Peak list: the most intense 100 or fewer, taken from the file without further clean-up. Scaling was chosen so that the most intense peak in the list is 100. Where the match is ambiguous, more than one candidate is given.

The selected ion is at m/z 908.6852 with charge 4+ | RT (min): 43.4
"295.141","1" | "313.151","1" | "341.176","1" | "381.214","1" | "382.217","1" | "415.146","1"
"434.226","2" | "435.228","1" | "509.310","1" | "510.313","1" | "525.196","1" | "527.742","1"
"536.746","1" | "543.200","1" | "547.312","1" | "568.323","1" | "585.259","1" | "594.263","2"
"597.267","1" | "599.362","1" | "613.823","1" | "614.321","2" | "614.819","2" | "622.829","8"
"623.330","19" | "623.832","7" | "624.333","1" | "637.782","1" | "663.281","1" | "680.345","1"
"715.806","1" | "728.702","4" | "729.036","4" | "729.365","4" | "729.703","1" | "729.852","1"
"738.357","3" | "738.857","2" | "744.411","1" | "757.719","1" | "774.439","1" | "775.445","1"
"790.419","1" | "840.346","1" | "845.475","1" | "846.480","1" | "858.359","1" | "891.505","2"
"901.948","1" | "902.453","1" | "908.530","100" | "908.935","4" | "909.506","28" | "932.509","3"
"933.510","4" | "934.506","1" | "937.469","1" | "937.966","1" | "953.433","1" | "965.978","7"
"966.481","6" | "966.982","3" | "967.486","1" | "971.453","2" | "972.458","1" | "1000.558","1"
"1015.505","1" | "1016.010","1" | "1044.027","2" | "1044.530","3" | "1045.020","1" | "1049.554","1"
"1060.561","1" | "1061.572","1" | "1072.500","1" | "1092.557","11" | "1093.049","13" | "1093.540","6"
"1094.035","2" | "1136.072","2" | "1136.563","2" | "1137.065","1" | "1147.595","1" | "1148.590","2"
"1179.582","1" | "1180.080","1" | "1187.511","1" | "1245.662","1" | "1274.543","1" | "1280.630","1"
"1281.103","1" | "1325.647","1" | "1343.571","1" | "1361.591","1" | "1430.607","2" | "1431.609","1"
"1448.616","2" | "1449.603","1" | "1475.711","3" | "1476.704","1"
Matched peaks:
295.14 → internal SQP-18
313.15 → internal SQP
527.74 → b11-18^2
536.75 → b11^2
585.26 → b12-18^2
594.26 → b12^2
597.27 → b6
637.78 → b13^2
715.81 → b15-18^2
728.70 → y21^3
729.04 → y21^3+i
729.37 → y21^3+2i
729.70 → y21^3+3i
757.72 → y22^3
790.42 → y7
840.35 → b9-18
858.36 → b9
901.95 → y16^2
902.45 → y16^2+i
937.47 → y17^2
937.97 → y17^2+i
953.43 → b10-18
965.98 → y18^2
966.48 → y18^2+i
966.98 → y18^2+2i
967.49 → y18^2+3i
971.45 → b10
972.46 → b10+i
1000.56 → y9
1015.51 → y19^2
1016.01 → y19^2+i
1044.03 → y20^2
1044.53 → y20^2+i
1072.50 → b11
1092.56 → y21^2
1136.07 → y22^2
1179.58 → y23^2
1180.08 → y23^2+i
1187.51 → b12
1274.54 → b13
1280.63 → y25^2
1343.57 → b14-18
1361.59 → b14
1430.61 → b15-18
1431.61 → b15-18+i
1448.62 → b15
Peptide: SDSHGLSSSLTDSSSPGVGASC(+57.02)RPSSQPIMSQSLPK (90%)
PTMs: carbamidomethylation on C22; Molecular formula: C147H243N45O58S2; Calculated monoisotopic mass: 3630.6890 Da; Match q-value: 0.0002; Source protein: SLIT-ROBO Rho GTPase-activating protein 2 (SRGAP2, O75044); Protein positions: 852-887; Taxon: Homo sapiens; Neutral mass: 3630.712 Da; Order not fixed by the main ion series: S1-L6, S21-Q27, P28-I29, M30-K36

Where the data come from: Sample species: Homo sapiens. Experimental condition: strain: MCF7; material: cells; extract: pan-14-3-3 immunoprecipitation. Digested with trypsin. Acquisition details: instrument Orbitrap Exploris 480, fragmentation HCD.